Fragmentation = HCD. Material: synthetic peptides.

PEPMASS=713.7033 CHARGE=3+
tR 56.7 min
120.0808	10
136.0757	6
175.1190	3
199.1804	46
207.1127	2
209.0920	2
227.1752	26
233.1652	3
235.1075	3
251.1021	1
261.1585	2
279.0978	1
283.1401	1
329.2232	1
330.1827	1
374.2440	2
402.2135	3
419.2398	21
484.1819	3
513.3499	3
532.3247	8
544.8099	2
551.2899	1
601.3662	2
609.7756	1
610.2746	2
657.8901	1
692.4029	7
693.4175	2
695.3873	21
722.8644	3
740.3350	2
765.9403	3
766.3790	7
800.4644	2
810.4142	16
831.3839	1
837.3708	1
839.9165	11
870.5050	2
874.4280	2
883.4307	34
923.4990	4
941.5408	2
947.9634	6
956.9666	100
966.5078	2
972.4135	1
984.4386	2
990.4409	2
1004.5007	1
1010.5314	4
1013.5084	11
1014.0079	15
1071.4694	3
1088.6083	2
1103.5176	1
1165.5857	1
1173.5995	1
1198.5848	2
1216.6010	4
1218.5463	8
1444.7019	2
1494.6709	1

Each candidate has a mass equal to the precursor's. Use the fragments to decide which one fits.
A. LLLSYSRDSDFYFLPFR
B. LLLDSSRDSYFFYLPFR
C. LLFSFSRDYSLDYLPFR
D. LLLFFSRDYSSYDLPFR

C
Matched fragment ions of the b and y series: 6 for A, 9 for B, 18 for C and 7 for D.

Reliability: 99%
Labelled peaks: 175.1190 y1, 419.2398 y3, 532.3247 y4, 810.4142 y6, 923.4990 y7, 1010.5314 y8, 1173.5995 y9, 766.3790 y12^2, 839.9165 y13^2, 883.4307 y14^2, 956.9666 y15^2, 1013.5084 y16^2, 227.1752 b2, 374.2440 b3, 966.5078 b8, 1216.6010 b10, 1444.7019 b12, 722.8644 b12^2, 402.2135 y3-17, 874.4280 y14-18^2, 947.9634 y15-18^2, 1004.5007 y16-18^2, 1198.5848 b10-18, 199.1804 a2, 207.1127 internal-FS-28, 233.1652 internal-LF-28, 235.1075 internal-FS, 251.1021 internal-YS, 261.1585 internal-LF, 279.0978 internal-DY, 120.0808 F immonium, 136.0757 Y immonium, 1014.0079 y16^2+i